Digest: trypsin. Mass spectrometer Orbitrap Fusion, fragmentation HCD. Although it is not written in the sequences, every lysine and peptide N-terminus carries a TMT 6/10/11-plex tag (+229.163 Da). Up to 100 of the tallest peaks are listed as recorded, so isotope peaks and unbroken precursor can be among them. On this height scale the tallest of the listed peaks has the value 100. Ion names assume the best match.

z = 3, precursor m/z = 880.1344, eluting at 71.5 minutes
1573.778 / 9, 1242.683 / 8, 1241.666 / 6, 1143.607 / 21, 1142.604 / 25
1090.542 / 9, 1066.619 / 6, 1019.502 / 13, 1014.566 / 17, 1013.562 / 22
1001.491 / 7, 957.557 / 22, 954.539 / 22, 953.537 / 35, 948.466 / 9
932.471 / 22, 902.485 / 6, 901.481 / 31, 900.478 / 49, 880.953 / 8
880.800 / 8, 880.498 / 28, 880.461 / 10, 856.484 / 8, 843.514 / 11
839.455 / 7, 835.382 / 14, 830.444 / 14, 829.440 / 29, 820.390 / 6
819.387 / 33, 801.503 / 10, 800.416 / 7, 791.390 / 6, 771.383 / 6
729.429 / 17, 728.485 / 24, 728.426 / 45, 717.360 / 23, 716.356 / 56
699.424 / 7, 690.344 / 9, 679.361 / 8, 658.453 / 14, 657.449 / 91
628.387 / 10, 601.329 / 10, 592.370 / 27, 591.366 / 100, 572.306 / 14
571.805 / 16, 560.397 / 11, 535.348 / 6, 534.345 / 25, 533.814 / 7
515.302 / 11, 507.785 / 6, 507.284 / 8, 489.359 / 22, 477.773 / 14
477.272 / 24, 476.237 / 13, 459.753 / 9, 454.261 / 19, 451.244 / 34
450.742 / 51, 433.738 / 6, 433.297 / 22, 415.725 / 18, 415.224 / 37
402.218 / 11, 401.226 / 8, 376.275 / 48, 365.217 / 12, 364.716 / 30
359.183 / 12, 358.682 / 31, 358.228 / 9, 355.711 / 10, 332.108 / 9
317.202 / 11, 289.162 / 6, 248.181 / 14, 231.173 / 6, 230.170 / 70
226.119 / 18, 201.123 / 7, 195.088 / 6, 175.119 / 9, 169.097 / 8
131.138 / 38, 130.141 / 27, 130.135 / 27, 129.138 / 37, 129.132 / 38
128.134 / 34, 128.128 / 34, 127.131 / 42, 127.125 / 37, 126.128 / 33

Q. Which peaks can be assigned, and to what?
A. 376.275 -> y1 +K, 433.297 -> y2 +G, 534.345 -> y3 +T, 591.366 -> y4 +G, 728.426 -> y5 +H, 364.716 -> y5²⁺, 856.484 -> y6 +Q, 953.537 -> y7 +P, 477.272 -> y7²⁺, 1066.619 -> y8 +L, 533.814 -> y8²⁺, 317.202 -> b1 +S, 454.261 -> b2 +H, 601.329 -> b3 +F, 716.356 -> b4 +D, 358.682 -> b4²⁺, 829.440 -> b5 +L, 415.224 -> b5²⁺, 900.478 -> b6 +A, 450.742 -> b6²⁺, 1013.562 -> b7 +I, 507.284 -> b7²⁺, 1142.604 -> b8 +E, 571.805 -> b8²⁺, 1241.666 -> b9 +V, 355.711 -> y5-H2O²⁺, 839.455 -> y6-NH3, 195.088 -> internal HG, 201.123 -> internal VT, 226.119 -> internal PQ, 332.108 -> internal TDD, 230.170 -> tag ion, 126.128 -> reporter, 127.125 -> reporter, 127.131 -> reporter, 128.128 -> reporter, 128.134 -> reporter, 129.132 -> reporter, 129.138 -> reporter, 130.135 -> reporter, 130.141 -> reporter, 131.138 -> reporter, 231.173 -> tag ion 13C, 359.183 -> b4²⁺ 13C, 365.217 -> y5²⁺ 13C, 415.725 -> b5²⁺ 13C, 451.244 -> b6²⁺ 13C, 477.773 -> y7²⁺ 13C, 507.785 -> b7²⁺ 13C, 535.348 -> y3 13C, 572.306 -> b8²⁺ 13C, 592.370 -> y4 13C, 717.360 -> b4 13C, 729.429 -> y5 13C, 830.444 -> b5 13C, 901.481 -> b6 13C, 902.485 -> b6 13C2, 954.539 -> y7 13C, 1014.566 -> b7 13C, 1143.607 -> b8 13C

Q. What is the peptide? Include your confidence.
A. {"SHFDLAIEVTDDLPQHGTGK": 0.99}

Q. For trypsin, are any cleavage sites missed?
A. No missed sites.

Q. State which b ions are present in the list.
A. b1, b2, b3, b4, b5, b6, b7, b8 and b9.

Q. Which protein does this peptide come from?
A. GM14349p (anon-WO0153538.36, Q9VAC1), residues 210 to 229.